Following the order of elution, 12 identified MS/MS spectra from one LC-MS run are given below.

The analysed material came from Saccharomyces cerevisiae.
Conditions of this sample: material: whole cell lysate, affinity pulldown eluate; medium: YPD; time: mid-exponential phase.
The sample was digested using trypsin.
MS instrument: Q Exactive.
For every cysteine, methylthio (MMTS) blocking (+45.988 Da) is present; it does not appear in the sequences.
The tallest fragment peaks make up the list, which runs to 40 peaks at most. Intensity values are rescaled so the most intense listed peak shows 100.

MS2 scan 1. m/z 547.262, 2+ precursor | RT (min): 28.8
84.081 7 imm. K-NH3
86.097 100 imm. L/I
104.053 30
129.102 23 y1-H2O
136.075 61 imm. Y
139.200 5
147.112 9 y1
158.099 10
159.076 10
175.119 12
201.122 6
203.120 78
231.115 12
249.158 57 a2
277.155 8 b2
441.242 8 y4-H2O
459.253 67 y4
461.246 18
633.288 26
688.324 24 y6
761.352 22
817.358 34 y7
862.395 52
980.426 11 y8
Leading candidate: IYENDPNTK (99%)
PTMs: none
Residues whose order the peaks leave open: N4-D5, P6-T8

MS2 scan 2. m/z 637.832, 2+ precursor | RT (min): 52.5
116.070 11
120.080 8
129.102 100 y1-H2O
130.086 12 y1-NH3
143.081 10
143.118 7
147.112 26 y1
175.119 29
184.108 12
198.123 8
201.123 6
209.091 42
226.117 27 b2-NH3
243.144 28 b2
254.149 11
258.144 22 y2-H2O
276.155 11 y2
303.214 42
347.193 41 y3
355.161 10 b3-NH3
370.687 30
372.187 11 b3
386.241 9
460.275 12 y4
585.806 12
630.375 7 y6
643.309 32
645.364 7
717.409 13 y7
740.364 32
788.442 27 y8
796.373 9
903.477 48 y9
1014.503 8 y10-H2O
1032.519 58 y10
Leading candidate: NKEDASGLLAEK (99%)
PTMs: none
Residues whose order the peaks leave open: N1-K2, G7-L8

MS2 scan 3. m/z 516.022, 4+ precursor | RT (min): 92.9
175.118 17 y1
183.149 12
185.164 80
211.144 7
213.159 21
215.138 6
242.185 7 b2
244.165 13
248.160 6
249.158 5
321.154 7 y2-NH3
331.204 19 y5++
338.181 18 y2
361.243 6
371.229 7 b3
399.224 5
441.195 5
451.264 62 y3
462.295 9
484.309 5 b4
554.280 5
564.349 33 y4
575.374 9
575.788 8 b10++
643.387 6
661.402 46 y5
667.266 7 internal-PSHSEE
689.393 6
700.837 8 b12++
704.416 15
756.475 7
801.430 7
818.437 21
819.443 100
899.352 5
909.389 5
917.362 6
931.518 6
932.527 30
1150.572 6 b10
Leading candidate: LKELPSHSEEYSPLLYR (99%)
PTMs: none
Residues whose order the peaks leave open: L1-K2, P5-E10, Y11-S12
Probably co-isolated: VLDELTLTK/2 at m/z 516.30, with b2 213.16, y2 248.16, y3 361.24, y5 575.37, y6 704.42, y7 819.44, y8 932.53

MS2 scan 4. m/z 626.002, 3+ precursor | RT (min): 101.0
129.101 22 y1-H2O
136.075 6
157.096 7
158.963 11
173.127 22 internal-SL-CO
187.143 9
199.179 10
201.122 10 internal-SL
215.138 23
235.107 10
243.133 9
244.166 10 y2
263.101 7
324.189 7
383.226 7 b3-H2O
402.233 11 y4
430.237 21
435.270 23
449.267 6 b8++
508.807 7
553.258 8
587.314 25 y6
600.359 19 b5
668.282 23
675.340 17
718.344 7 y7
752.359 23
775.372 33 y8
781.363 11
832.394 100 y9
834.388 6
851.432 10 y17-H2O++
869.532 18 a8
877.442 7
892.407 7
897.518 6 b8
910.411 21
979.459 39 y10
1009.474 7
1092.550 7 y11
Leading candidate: RPFKAPSLFGGMGQTGPK (99%)
PTMs: none
Residues whose order the peaks leave open: R1-A5, P6-S7, G13-Q14, T15-G16, P17-K18

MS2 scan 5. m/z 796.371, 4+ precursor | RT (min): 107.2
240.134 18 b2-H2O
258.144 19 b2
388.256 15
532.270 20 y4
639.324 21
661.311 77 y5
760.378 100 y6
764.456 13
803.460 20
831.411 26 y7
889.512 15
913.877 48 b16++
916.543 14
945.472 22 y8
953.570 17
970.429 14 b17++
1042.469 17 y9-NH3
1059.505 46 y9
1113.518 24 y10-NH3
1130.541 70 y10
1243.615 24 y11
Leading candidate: EKTLTDEHEADVNNDDIIANNAVEEIDR (90%)
PTMs: none
Residues whose order the peaks leave open: E1-K2, T3-D16, E25-R28

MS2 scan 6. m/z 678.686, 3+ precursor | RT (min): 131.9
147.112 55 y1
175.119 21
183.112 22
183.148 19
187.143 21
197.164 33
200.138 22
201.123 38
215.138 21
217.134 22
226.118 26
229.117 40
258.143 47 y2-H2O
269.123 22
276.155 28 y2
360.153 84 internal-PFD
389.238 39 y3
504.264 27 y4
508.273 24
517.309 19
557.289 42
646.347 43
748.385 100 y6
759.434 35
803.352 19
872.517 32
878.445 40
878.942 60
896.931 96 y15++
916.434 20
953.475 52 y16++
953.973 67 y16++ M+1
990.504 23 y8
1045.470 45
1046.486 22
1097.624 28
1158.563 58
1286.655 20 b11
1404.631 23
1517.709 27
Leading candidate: KLTCRPGLELEPFDLEK (99%)
PTMs: only the fixed ones
Residues whose order the peaks leave open: T3-E9, L10-E11, P12-F13

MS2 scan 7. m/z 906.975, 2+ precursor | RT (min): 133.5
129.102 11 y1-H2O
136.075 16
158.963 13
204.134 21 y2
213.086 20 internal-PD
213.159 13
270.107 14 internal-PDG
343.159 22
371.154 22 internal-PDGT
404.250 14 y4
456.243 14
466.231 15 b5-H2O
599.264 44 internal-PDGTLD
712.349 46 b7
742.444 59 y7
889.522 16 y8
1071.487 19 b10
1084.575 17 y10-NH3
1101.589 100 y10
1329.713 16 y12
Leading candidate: LPDGTLDPDFPLQTVGK (90%)
PTMs: none
Residues whose order the peaks leave open: L1-T5, L6-D7, P8-D9, P11-Q13, T14-V15, G16-K17

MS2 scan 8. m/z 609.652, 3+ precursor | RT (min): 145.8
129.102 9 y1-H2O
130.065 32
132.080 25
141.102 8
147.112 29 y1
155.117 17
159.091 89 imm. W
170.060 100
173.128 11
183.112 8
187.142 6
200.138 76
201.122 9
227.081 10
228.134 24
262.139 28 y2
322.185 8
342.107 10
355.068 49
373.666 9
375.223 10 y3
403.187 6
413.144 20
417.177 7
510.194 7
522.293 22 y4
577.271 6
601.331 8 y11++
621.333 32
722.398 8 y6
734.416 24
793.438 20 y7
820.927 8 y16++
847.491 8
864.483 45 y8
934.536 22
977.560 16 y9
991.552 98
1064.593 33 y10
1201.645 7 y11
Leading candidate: WGDAPVHSIAASLFLDK (99%)
PTMs: none
Residues whose order the peaks leave open: G2-V6, S12-L13

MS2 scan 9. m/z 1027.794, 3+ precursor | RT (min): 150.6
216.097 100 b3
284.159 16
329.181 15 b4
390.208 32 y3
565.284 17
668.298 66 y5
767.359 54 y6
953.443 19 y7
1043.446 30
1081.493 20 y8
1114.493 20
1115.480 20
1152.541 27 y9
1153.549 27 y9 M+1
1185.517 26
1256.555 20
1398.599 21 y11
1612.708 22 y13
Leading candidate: SGALSENDNMVTLHDVMDAQWVYDNTR (90%)
PTMs: none
Residues whose order the peaks leave open: S1-A3, S5-H14, D15-V16, M17-D18, Y23-D24, N25-R27

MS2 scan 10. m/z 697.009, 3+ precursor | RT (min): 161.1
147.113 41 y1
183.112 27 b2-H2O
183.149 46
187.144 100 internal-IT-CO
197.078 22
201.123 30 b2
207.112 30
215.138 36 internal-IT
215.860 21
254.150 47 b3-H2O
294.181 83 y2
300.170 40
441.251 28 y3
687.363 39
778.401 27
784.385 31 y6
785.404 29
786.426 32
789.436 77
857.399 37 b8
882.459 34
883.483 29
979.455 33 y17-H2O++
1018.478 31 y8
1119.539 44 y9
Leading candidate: LSALQDNDITSFDDIFFK (90%)
PTMs: none
Residues whose order the peaks leave open: L1-S2, A3-D8, S11-F12, D13-I15

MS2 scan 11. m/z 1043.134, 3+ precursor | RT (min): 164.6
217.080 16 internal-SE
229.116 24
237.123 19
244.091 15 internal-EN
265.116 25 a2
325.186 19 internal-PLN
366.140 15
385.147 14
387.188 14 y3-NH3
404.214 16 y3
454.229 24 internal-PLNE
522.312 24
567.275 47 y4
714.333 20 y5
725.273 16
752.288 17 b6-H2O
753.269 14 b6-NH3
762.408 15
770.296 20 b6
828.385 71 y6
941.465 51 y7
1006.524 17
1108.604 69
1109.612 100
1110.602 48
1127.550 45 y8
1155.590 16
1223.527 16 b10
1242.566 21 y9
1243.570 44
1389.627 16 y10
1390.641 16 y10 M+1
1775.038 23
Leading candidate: EYSENFPLNEISNNSFDWLNFYQEK (90%)
PTMs: none
Residues whose order the peaks leave open: E1-F6, P7-E10, I11-S15, Q23-K25

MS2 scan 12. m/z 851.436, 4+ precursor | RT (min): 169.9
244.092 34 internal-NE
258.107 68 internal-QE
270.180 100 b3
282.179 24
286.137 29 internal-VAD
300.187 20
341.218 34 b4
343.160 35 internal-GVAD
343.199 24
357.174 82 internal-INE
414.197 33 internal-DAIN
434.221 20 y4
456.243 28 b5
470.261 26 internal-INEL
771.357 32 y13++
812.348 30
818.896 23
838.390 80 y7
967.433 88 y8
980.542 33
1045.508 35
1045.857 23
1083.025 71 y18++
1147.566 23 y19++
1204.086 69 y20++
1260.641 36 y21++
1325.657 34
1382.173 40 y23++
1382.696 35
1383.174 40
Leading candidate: IGVADAINELLEPIRQEFANNKEFQEASEK (90%)
PTMs: none
Residues whose order the peaks leave open: I1-V3, A6-I7, N8-E9, P13-E17, F18-K22, F24-E26, A27-K30